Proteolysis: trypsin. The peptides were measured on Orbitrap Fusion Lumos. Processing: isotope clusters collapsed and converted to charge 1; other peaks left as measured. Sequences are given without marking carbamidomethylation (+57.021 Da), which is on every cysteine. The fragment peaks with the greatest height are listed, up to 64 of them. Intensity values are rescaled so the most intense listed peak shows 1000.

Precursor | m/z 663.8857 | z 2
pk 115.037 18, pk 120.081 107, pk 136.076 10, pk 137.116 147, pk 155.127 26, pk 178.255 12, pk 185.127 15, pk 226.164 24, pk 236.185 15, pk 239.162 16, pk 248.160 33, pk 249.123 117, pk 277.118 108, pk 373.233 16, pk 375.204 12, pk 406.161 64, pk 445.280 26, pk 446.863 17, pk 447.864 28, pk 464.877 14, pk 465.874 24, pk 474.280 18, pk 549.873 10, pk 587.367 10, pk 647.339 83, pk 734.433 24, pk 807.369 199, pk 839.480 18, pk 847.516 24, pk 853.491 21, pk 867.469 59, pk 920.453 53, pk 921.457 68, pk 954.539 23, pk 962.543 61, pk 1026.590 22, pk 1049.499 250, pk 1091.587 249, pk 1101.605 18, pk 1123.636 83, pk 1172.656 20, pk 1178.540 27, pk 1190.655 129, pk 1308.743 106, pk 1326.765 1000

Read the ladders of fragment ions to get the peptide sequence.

The precursor ion at m/z 663.8857 carries charge 2+, so its neutral mass is 1325.757 Da.

y series from the C-terminal end, starting value H2O + H+ (19.018):
y1 155.127: +136.109 = K(+8.01)
y2 226.164: +71.037 = A
y3 373.233: +147.069 = F
y4 474.280: +101.047 = T
y5 587.367: +113.087 = L/I
y6 734.433: +147.066 = F
y7 847.516: +113.083 = L/I
y8 962.543: +115.027 = D
y9 1091.587: +129.044 = E
y10 1190.655: +99.068 = V
The last y ion falls 136.11 short of MH+, which corresponds to K(+8.01)

Beginning at a proton (1.007), read the b ions from the N-terminus:
b ion 236.185: +235.178 = a stretch of undetermined residues
b ion 853.491: +617.306 = a stretch of undetermined residues
b ion 954.539: +101.048 = T
b ion 1101.605: +147.066 = F
What is left from the last b ion to MH+ less water: 207.15 = a stretch of undetermined residues

For the matched peptide, K[Label:13C(6)15N(2)]VEDLFLTFAK[Label:13C(6)15N(2)], the calculated mass is 1325.757 Da. The ladders do not distinguish L from I.

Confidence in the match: 99%
Labelled peaks: 120.081 is immonium F; 137.116 is y(1)-H2O; 155.127 is y(1); 226.164 is y(2); 236.185 is b(2); 373.233 is y(3); 474.280 is y(4); 587.367 is y(5); 734.433 is y(6); 847.516 is y(7); 853.491 is b(7); 954.539 is b(8); 962.543 is y(8); 1091.587 is y(9); 1101.605 is b(9); 1190.655 is y(10); 1326.765 is precursor